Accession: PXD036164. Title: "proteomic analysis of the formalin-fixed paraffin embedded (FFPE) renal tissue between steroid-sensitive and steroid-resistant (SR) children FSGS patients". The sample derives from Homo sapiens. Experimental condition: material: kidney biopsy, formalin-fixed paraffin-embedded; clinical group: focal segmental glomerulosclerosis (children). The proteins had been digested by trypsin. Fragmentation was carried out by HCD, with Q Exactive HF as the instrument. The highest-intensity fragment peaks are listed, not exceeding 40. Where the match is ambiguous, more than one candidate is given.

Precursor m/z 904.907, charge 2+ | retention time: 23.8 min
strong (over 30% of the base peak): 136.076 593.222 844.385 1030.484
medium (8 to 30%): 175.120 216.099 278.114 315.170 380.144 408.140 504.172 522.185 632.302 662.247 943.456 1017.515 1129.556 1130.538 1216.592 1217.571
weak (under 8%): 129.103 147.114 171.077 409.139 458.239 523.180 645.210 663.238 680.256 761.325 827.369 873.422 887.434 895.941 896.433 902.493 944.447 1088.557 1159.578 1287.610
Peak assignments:
  136.076 imm Y
  175.120 y1
  278.114 int. YN
  380.144 a3
  408.140 b3
  458.239 y4
  504.172 b4-18
  522.185 b4
  593.222 b5
  632.302 y6
  662.247 b6-18
  663.238 b6-17
  680.256 b6
  761.325 b7-18
  827.369 y8-17
  844.385 y8
  943.456 y9
  1030.484 y10
  1129.556 y11
  1216.592 y12
  1287.610 y13
Interpretation: (+27.99)-TDYNASVSVPDSSGPER
How sure: 85%
Could also be: something unlisted (prob. 15%)
Modifications: formylation on the N-terminus
Molecular formula: C74H113N21O32
Theoretical neutral mass: 1807.7861 Da
Bond coverage: 10 of 16
Protein match: Heterogeneous nuclear ribonucleoprotein K (HNRNPK, P61978)
Residues: 70-86
Organism: Homo sapiens
Neutral mass: 1807.799 Da